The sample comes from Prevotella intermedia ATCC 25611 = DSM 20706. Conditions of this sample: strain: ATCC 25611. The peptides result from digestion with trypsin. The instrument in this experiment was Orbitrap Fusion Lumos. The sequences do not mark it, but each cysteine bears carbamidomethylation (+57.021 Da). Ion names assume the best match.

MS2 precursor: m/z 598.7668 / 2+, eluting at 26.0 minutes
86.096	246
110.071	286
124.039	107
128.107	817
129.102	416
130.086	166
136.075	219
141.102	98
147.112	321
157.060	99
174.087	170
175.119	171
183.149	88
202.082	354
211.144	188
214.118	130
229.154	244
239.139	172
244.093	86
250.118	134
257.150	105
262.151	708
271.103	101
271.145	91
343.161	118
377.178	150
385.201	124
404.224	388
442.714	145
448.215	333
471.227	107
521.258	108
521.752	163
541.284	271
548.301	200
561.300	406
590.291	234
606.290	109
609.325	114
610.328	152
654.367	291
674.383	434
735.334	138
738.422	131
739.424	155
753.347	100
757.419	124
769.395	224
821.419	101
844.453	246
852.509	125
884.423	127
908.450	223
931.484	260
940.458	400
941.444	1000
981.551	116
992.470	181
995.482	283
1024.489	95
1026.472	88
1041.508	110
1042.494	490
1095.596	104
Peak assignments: 129.102 y1-H2O, 147.112 y1, 86.096 Imm-L/I, 992.470 y9, 130.086 y1-NH3, 735.334 y6, 606.290 y5
Top hit: GM[Oxidation]GSLEAMEQK (0.90)
Modified residues: oxidation on M2
Chemical formula: C47H81N13O19S2
Precursor error: -1.9 ppm
Intensity explained: 11%
Bonds covered: 4 of 10
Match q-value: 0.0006
Protein match: Inosine-5'-monophosphate dehydrogenase (guaB, A0A0S3ULB8)
Location: 401-411
Taxon: Prevotella intermedia
Measured neutral mass: 1195.519 Da
Order not fixed by the main ion series: G1-M2, G3-L5, A7-Q10